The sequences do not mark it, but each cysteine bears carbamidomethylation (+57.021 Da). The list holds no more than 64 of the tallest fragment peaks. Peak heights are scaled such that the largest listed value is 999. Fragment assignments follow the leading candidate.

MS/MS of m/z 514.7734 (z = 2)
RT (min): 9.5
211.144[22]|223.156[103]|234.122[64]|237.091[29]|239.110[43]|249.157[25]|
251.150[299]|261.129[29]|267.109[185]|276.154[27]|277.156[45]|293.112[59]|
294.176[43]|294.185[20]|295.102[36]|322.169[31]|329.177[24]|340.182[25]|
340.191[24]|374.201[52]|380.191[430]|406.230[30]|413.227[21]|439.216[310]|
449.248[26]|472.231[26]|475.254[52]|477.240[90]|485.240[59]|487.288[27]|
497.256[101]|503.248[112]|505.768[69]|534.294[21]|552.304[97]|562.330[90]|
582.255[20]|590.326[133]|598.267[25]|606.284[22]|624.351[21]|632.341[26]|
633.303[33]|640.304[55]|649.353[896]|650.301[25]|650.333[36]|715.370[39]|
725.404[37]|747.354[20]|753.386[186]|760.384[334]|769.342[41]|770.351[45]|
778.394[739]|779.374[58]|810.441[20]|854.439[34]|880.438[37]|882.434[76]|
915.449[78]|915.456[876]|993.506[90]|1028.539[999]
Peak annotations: 211.144 int PL, 223.156 a2, 239.110 int HE-CO, 249.157 int LY-CO, 251.150 b2, 267.109 int HE, 276.154 y2, 277.156 int LY, 293.112 int YE, 380.191 b3, 439.216 y3, 449.248 a4, 477.240 b4, 503.248 int EPLY, 505.768 parent-H2O 2+, 534.294 y4-H2O, 552.304 y4, 562.330 a5, 590.326 b5, 649.353 y5, 753.386 b6, 760.384 y6-H2O, 778.394 y6, 854.439 a7, 882.434 b7, 915.456 y7, 1028.539 parent
Peptide call: LHEPLYEK - firm
Modified residues: none; Chemical formula: C48H73N11O14; Theoretical neutral mass: 1027.5338 Da; Error: -1.6 ppm; Explained intensity: 82%; Cleavages seen: 7 of 7; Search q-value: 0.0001; Protein match: Probable mannosyltransferase KTR4 (KTR4, P38131); Species: Saccharomyces cerevisiae; Precursor neutral mass: 1027.532 Da; Order not fixed by the main ion series: none

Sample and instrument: Organism(s): Saccharomyces cerevisiae. The proteins underwent trypsin digestion. These spectra were measured on timsTOF Pro.